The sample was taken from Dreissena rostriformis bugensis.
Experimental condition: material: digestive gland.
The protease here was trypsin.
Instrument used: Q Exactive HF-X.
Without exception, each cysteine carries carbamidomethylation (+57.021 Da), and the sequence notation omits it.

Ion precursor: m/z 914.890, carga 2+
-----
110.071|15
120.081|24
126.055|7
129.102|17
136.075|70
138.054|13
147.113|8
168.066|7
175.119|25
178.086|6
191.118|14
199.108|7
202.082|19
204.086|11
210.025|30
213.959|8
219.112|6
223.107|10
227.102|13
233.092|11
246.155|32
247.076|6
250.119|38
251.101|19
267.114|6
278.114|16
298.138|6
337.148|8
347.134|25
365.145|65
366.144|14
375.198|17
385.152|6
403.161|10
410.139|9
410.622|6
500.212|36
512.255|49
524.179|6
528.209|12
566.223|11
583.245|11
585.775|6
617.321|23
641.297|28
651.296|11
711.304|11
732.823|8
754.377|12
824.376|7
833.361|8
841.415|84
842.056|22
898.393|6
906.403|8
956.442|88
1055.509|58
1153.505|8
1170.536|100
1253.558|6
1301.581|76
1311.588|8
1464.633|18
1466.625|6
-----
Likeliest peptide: YSNYMDVDSLEHEAR - confident, 99%
PTMs: none | Theoretical neutral mass: 1827.7734 Da | Measured neutral mass: 1827.765 Da | Order not fixed by the main ion series: none
Identified fragments: y(1) +R (175.119), y(2) +A (246.155), y(3) +E (375.198), y(4) +H (512.255), y(5) +E (641.297), y(6) +L (754.377), y(7) +S (841.415), y(8) +D (956.442), y(9) +V (1055.509), y(10) +D (1170.536), y(10)²⁺ (585.775), y(11) +M (1301.581), y(11)²⁺ (651.296), y(12) +Y (1464.633), y(12)²⁺ (732.823), y(14)²⁺ +SN (833.361), b(2) +YS (251.101), b(3) +N (365.145), b(4) +Y (528.209), y(10)-NH3 (1153.505), b(2)-H2O (233.092), b(3)-H2O (347.134), a(2) (223.107), a(3) (337.148), a(4) (500.212), int. SN (202.082), int. MD (247.076), int. NY-CO (250.119), int. NY (278.114), int. YMD (410.139), int. NYMD (524.179), imm(H) (110.071), imm(Y) (136.075)